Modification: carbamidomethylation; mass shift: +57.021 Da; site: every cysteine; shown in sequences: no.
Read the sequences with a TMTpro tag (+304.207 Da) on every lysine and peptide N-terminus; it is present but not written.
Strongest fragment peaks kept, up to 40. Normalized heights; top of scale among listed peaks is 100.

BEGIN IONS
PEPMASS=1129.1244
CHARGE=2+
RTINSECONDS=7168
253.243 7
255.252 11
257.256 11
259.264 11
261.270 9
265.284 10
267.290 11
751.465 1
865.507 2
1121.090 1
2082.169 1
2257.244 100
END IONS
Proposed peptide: AVIYNPATQADWTAK
ID confidence: 60%
Other candidates: none found
Observed mass: 2256.234 Da
Peak identities: 751.465 b4, 865.507 b5, 2257.244 precursor

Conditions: Organism(s): Cricetulus griseus. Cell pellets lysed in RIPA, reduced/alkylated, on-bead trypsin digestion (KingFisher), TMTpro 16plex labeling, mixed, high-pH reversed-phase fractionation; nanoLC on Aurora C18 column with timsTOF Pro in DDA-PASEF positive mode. Sample details: run type: fraction series; strain: CHO-K1 GS; material: cells; extract: tryptic peptides, high pH reversed-phase fraction; fraction: fraction 3. The enzyme used for digestion was trypsin. Recorded on timsTOF Pro.